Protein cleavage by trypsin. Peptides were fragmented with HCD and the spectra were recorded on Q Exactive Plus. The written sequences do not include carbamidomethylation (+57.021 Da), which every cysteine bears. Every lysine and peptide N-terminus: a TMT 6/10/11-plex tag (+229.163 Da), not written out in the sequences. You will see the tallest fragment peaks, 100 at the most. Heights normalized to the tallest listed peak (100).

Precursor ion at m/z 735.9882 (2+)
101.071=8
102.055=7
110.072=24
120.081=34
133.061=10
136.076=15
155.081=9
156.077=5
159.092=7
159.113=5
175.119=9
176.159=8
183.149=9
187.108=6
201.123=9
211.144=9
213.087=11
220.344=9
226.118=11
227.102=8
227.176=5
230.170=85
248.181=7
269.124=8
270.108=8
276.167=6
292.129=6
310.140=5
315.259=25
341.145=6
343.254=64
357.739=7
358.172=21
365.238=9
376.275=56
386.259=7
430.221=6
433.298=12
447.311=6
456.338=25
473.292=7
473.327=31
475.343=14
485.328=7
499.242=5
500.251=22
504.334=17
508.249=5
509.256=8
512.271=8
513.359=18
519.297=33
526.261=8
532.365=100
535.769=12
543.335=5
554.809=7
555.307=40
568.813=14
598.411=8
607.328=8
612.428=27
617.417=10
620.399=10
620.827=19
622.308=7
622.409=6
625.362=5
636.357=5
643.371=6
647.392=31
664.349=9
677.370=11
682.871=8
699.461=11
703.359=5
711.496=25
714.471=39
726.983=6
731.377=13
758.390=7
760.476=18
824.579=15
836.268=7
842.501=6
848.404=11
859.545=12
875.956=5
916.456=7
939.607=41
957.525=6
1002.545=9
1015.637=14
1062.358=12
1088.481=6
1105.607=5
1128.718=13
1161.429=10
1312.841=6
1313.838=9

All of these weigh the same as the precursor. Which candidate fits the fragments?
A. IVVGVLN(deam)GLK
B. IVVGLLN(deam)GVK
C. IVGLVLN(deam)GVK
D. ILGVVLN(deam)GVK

D; ILGVVLN(deam)GVK.

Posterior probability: 0.99
Explained peaks: y1 +K 376.28; y2 +V 475.34; y3 +G 532.37; y4 +N(deam) 647.39; y5 +L 760.48; y6 +V 859.55; y8 +GV 1015.64; y9 +L 1128.72; b1 +I 343.25; b2 +L 456.34; b3 +G 513.36; b4 +V 612.43; b5 +V 711.50; b6 +L 824.58; b7 +N(deam) 939.61; a1 315.26; precursor-H2O++ 726.98; cleaved tag 230.17